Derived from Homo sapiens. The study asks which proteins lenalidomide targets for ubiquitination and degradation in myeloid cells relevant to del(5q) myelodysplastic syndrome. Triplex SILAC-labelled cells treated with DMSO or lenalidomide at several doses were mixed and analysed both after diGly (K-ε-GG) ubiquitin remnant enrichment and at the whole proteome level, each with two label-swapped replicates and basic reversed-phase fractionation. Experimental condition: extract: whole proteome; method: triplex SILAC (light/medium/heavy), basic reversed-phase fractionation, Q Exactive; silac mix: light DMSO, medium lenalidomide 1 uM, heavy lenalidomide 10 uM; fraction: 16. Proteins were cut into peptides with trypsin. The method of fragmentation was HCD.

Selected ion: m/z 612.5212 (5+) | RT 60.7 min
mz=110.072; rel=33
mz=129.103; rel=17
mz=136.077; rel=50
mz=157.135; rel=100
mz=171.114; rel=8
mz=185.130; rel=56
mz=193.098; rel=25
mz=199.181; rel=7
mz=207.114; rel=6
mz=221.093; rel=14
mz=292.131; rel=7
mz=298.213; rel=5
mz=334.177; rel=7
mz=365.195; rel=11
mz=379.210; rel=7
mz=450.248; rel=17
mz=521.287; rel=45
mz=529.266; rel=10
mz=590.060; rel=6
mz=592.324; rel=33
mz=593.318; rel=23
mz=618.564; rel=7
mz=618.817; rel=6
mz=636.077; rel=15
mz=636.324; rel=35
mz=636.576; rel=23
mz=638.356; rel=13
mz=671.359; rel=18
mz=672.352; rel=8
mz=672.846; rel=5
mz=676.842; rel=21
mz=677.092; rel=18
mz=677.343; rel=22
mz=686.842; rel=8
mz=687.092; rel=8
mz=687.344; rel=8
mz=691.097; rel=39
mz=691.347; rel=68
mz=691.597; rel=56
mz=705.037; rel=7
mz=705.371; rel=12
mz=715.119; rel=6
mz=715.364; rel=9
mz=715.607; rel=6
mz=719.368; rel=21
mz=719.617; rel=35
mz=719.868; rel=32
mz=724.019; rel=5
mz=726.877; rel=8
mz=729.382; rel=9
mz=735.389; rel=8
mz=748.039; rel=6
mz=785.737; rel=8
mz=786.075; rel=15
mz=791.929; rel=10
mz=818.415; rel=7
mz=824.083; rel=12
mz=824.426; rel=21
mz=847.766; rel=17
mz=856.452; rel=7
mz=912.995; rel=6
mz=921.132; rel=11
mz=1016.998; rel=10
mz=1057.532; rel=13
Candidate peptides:
- ALLGYADNQC[Carbamidomethyl]KLELQGVKGGVDHAAAFGR 99%
PTMs: carbamidomethylation on C10; Theoretical neutral mass: 3057.5454 Da; Bond coverage: 20 of 28; Organism: Homo sapiens; Neutral mass: 3057.570 Da
Fragment matches: 157.135 (a2) | 185.130 (b2) | 136.077 (immonium Y) | 521.287 (y5) | 592.324 (y6) | 110.072 (immonium H) | 193.098 (internal GY-CO) | 593.318 (y12++) | 671.359 (y14++) | 847.766 (y24+++) | 450.248 (y4) | 786.075 (y22+++ iso1) | 221.093 (internal GY) | 1057.532 (y11) | 824.083 (y23+++) | 705.371 (y20+++ iso1) | 365.195 (y7++) | 921.132 (y26+++) | 529.266 (y11++) | 791.929 (y16++) | 729.382 (y7) | 171.114 (internal LG) | 785.737 (y22+++) | 735.389 (y15++) | 726.877 (y15-NH3++) | 292.131 (internal GYA) | 705.037 (y20+++) | 379.210 (y3) | 856.452 (y17++) | 334.177 (y10+++) | 818.415 (b8) | 912.995 (y18++) | 298.213 (b3)